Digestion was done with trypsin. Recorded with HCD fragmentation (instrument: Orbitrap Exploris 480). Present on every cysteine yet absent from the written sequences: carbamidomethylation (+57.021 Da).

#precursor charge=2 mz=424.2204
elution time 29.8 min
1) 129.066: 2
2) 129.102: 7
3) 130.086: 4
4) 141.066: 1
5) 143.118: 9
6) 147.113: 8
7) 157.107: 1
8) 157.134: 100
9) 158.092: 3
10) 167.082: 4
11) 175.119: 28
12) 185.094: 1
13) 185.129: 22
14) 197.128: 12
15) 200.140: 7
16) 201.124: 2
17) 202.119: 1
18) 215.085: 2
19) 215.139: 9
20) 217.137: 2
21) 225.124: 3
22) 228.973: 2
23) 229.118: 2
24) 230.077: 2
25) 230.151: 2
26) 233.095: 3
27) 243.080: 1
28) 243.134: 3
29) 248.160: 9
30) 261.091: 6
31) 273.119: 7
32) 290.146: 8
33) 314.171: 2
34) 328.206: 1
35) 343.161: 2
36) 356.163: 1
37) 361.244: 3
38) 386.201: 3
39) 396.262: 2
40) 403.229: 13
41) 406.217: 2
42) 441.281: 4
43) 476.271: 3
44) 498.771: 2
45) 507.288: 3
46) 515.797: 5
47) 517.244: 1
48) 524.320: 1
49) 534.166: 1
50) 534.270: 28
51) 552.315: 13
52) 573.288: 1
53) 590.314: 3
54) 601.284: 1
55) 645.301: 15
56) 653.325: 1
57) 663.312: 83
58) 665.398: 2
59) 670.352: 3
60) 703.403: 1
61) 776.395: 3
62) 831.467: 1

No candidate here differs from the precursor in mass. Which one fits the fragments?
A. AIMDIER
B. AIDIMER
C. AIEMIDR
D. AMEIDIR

Answer: C (AIEMIDR). The counts of b and y ions that match are 4 for A, 4 for B, 8 for C and 3 for D.

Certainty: 0.99
Explained peaks:
m/z 157.134: a(2)
m/z 663.312: y(5)
m/z 534.270: y(4)
m/z 175.119: y(1)
m/z 185.129: b(2)
m/z 645.301: y(5)-H2O
m/z 403.229: y(3)
m/z 215.139: int. IE-CO
m/z 290.146: y(2)
m/z 273.119: y(2)-NH3
m/z 261.091: int. EM
m/z 243.134: int. IE
m/z 233.095: int. EM-CO
m/z 225.124: int. IE-H2O
m/z 158.092: y(1)-NH3
m/z 386.201: y(3)-NH3
m/z 776.395: y(6)
m/z 229.118: int. ID
m/z 314.171: b(3)
m/z 201.124: int. ID-CO
m/z 517.244: y(4)-NH3
m/z 157.107: y(1)-H2O
m/z 243.080: int. EM-H2O